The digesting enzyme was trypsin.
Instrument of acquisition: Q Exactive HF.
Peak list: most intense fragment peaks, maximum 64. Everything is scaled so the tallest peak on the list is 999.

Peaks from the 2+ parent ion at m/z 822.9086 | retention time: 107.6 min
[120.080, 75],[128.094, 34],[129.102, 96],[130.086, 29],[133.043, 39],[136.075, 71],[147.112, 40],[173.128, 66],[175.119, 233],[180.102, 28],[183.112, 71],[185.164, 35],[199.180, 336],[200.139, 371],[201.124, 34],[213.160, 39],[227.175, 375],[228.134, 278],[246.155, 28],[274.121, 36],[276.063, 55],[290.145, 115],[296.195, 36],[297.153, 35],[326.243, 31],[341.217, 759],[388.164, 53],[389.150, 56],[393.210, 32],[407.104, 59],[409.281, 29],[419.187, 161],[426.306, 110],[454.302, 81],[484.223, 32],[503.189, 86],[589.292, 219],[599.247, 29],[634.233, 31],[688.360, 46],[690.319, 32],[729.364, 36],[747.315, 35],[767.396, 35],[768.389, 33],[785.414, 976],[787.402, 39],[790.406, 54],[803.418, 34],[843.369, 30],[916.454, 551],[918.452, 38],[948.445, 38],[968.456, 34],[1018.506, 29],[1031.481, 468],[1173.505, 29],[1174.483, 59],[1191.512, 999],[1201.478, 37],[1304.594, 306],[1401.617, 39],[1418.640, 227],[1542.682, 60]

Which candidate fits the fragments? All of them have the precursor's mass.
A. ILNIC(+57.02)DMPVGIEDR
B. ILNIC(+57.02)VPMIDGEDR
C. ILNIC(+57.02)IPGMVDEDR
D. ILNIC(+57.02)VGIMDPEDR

Answer: A
Matched b and y ions: 16 for A, 10 for B, 10 for C and 10 for D.

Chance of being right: 99%
Peak labels: [(175.119, "y1 +R"), (290.145, "y2 +D"), (419.187, "y3 +E"), (589.292, "y5 +GI"), (688.360, "y6 +V"), (785.414, "y7 +P"), (393.210, "y7++"), (916.454, "y8 +M"), (1031.481, "y9 +D"), (1191.512, "y10 +C(+57.02)"), (1304.594, "y11 +I"), (1418.640, "y12 +N"), (227.175, "b2 +IL"), (341.217, "b3 +N"), (454.302, "b4 +I"), (729.364, "b6 +C(+57.02)D"), (767.396, "y7-H2O"), (768.389, "y7-NH3"), (1173.505, "y10-H2O"), (1174.483, "y10-NH3"), (1401.617, "y12-NH3"), (843.369, "b7-NH3"), (199.180, "a2"), (426.306, "a4"), (200.139, "LN-CO internal"), (228.134, "LN internal"), (274.121, "IC(+57.02) internal"), (276.063, "C(+57.02)D internal"), (388.164, "NIC(+57.02) internal"), (389.150, "IC(+57.02)D internal"), (407.104, "C(+57.02)DM internal"), (503.189, "NIC(+57.02)D internal"), (133.043, "Imm-C(cam)")]